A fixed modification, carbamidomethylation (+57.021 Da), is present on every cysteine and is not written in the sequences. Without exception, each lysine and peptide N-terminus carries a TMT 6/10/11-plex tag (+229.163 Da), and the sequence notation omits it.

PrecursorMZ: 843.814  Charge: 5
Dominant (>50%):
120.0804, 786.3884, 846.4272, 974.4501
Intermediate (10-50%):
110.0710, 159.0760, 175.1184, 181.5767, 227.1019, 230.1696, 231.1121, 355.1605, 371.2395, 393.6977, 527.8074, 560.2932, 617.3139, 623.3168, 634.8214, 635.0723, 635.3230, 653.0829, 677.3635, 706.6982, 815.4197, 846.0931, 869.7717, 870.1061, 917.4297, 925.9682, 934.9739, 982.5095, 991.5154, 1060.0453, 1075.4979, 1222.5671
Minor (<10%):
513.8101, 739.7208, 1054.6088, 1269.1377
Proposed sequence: ERPEISLPSDFEHTIHVGFDAVTGEFTGMPEQWAR
How sure: high
Modifications: only the fixed ones | Calculated mass: 4214.0370 Da | Share of listed intensity explained: 76% | Backbone bonds with an ion: 15 of 34 | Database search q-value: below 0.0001 | Organism: Mus musculus | Neutral mass: 4214.034 Da | Residues whose order the peaks leave open: E1-L7, P8-D10, F11-E12, H13-T14, I15-H16, G18-D20, V22-E25, P30-E31, Q32-A34
Ion assignments: Imm-H = 110.0710; Imm-F = 120.0804; internal TG = 159.0760; y_1+ = 175.1184; internal PE = 227.1019; intact tag = 230.1696; internal PEQ = 355.1605; y_6++ = 393.6977; b_7++ = 527.8074; y_4+ = 560.2932; b_14+++ = 623.3168; b_10++ = 677.3635; b_16+++ = 706.6982; b_17+++ = 739.7208; y_6+ = 786.3884; b_12++ = 815.4197; b_20+++ = 846.0931; b_20+++ isotope = 846.4272; b_21+++ = 869.7717; b_21+++ isotope = 870.1061; y_7+ = 917.4297; y_8+ = 974.4501; b_15-NH3++ = 982.5095; b_7+ = 1054.6088; y_9+ = 1075.4979; y_10+ = 1222.5671

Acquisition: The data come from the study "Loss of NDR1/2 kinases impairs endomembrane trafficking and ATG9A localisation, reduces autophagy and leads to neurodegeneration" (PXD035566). Taxon: Mus musculus. Sample details: strain: C57BL/6J background; material: hippocampus; time: postnatal day 20; extract: total proteome (phospho-enrichment flow-through), high-pH reversed-phase fraction; tmt mix: 5 control and 5 Ndr1/2 double knockout hippocampi; fraction: high-pH fraction 4. The proteins underwent trypsin digestion. Instrument: Orbitrap Eclipse (fragmentation by HCD).